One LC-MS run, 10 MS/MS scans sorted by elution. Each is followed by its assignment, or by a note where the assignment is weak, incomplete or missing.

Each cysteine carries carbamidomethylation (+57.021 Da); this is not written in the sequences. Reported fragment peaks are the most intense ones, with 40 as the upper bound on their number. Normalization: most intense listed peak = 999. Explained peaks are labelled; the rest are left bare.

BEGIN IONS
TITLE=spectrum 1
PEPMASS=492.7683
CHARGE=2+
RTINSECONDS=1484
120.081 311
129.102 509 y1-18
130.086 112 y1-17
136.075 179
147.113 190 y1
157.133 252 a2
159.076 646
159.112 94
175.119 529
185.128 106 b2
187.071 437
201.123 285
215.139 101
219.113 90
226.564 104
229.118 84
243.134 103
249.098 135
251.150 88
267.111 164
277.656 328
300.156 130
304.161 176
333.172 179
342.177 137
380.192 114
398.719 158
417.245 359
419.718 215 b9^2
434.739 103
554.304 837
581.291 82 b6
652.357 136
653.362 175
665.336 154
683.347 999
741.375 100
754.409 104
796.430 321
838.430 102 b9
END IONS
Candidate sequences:
- AIAHGMASVK | 30%
- anything else | 70%
Observed mass: 983.522 Da

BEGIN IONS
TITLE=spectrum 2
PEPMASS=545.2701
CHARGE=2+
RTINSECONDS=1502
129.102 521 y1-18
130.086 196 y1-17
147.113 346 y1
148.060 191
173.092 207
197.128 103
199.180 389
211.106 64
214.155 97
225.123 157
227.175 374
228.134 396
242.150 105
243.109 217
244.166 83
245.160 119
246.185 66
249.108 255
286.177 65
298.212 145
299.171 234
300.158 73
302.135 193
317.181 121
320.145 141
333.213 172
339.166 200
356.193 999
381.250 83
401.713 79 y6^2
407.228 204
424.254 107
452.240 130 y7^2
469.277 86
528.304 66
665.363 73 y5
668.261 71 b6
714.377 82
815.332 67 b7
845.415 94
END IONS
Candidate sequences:
- ADTHENFKK | 90%
Observed mass: 1088.526 Da

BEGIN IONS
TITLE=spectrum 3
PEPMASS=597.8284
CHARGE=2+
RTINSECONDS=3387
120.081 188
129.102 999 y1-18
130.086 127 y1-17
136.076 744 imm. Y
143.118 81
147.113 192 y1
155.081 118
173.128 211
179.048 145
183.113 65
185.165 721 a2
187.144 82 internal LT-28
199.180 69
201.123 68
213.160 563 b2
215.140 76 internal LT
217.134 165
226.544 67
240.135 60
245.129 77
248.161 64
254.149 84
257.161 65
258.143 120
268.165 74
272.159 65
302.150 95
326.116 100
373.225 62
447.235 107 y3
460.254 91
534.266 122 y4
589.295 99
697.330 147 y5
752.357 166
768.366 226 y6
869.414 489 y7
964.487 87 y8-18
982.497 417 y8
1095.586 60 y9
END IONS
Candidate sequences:
- VLLTAYSHYK | 99%
Observed mass: 1193.642 Da

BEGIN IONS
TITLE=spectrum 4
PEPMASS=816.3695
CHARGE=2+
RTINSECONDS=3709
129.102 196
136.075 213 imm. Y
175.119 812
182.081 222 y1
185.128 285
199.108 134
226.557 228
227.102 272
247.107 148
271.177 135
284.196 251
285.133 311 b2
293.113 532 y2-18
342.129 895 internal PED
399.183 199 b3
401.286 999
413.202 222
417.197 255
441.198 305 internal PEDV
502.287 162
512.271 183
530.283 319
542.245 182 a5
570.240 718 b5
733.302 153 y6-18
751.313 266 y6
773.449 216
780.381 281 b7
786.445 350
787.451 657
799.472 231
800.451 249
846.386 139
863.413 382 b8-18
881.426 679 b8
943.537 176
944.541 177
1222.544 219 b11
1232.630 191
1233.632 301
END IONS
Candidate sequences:
- FHNGNPLTPEDVEY | 99%
Observed mass: 1630.724 Da

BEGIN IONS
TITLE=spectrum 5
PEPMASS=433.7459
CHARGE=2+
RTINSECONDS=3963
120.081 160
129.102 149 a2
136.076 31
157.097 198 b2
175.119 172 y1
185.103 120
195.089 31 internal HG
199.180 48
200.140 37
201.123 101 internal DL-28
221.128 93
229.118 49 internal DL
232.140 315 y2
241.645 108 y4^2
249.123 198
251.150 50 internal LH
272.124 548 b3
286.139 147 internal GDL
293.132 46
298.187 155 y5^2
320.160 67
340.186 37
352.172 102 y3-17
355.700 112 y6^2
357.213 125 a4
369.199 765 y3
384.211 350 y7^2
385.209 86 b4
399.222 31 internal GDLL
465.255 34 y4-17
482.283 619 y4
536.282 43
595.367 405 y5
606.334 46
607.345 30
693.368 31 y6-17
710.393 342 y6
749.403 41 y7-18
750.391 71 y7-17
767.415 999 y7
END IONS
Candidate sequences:
- VGDLLHGR | 99%
Observed mass: 865.477 Da

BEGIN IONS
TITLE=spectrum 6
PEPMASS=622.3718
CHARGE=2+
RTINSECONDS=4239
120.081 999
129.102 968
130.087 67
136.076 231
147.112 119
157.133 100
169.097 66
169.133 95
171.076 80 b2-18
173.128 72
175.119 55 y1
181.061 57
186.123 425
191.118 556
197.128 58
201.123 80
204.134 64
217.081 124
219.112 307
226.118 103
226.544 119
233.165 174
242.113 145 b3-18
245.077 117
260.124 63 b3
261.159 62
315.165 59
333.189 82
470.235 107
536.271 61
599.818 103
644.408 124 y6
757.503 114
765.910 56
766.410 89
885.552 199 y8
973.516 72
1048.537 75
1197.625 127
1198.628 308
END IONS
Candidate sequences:
- STAVQIALLTAR | 90%
Observed mass: 1242.729 Da

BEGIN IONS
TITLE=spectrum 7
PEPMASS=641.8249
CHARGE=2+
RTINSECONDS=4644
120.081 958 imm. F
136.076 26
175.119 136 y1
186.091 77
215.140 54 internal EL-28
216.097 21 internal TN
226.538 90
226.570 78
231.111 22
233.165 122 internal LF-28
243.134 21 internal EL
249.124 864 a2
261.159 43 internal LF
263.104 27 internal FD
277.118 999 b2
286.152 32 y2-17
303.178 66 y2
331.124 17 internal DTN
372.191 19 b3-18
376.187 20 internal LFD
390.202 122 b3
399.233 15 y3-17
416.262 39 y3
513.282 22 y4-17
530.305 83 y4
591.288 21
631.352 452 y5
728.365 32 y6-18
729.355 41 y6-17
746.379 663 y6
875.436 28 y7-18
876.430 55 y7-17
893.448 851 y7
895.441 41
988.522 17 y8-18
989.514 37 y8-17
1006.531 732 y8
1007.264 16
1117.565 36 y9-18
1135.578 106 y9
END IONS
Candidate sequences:
- FELFDTNLQR | 99%
Observed mass: 1281.635 Da

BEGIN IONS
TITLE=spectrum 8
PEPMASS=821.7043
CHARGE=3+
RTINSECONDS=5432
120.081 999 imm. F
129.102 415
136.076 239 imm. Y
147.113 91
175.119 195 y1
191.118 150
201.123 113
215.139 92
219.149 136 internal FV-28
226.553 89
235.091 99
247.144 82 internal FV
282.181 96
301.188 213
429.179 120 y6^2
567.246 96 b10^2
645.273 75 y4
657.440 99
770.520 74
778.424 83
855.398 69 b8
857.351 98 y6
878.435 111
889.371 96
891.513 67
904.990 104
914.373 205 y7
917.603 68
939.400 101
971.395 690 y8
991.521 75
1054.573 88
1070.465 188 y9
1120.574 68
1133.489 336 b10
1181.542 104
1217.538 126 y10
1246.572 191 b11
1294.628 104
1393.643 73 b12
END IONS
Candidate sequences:
- FPHIDSGTYDIFVGGPDHW(+31.99)DR | 40%
- anything else | 60%
Observed mass: 2462.091 Da

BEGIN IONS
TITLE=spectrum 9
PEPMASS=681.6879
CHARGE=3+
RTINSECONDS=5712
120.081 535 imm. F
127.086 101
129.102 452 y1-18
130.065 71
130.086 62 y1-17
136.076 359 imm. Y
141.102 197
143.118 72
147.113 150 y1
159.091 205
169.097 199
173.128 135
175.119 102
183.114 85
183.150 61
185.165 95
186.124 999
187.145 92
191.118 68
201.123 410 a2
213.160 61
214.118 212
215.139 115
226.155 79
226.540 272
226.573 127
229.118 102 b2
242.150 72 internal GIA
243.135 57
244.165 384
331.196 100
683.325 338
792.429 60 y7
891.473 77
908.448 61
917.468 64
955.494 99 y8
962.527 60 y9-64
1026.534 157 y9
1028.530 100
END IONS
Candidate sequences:
- EVAFTLADGIAYVEAAM(+15.99)KK | 85%
- anything else | 15%
Observed mass: 2042.042 Da

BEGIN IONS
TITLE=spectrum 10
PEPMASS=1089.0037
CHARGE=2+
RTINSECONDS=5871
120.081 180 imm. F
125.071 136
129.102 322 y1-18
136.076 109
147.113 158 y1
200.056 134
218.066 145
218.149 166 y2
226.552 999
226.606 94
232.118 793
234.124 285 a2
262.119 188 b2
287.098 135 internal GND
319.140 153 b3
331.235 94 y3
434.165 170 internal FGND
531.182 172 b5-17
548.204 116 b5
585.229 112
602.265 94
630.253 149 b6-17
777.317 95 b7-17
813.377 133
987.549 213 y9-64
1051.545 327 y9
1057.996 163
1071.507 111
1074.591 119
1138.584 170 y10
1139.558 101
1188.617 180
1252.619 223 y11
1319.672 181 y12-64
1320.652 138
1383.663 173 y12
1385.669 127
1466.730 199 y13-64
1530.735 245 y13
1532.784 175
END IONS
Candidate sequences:
- NFGNDVFMNSPSFM(+15.99)ELLAK | 98%
Observed mass: 2175.993 Da

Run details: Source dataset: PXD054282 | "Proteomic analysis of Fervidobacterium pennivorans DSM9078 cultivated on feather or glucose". The specimen is from Fervidobacterium pennivorans DSM 9078. Recorded for this sample: strain: DSM 9078; genome: CP003260. The digest was prepared with trypsin. Analysis was carried out on Orbitrap Exploris 480.